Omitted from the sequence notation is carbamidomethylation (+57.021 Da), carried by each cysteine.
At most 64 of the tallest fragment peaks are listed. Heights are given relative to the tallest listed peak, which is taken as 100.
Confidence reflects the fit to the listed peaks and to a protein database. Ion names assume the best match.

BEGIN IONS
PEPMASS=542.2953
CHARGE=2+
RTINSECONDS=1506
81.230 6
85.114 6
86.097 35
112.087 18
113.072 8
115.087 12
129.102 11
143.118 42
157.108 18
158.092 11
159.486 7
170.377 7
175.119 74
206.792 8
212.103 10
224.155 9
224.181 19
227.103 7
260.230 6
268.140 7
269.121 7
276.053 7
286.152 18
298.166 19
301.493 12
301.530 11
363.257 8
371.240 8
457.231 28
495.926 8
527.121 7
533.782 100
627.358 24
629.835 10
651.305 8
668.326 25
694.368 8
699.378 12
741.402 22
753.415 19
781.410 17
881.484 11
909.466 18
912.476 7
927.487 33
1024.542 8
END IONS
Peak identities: 175.119 -> y1; 627.358 -> y5; 741.402 -> y6; 927.487 -> y7; 457.231 -> b3; 668.326 -> b5; 781.410 -> b6; 909.466 -> b7; 157.108 -> y1-18; 158.092 -> y1-17; 286.152 -> y2-17; 651.305 -> b5-17; 753.415 -> a6; 533.782 -> precursor-17(2+); 212.103 -> internal NP; 86.097 -> Imm-L/I; 112.087 -> Imm-R-17
Ranking:
1) RWNPNIQR - almost certain, 99%
PTMs: none
Molecular formula: C47H74N18O12
Calculated monoisotopic mass: 1082.5734 Da
Error: +2.5 ppm
Cleavages seen: 6 of 7
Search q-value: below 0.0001
Protein: Large ribosomal subunit protein bL28 (rpmB, A0ABY6ICA8)
Residues: 28-35
Protein's organism: Streptomyces peucetius

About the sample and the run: Sample: Streptomyces peucetius subsp. caesius. The protease here was trypsin. Precursors were fragmented using HCD; instrument: Q Exactive HF.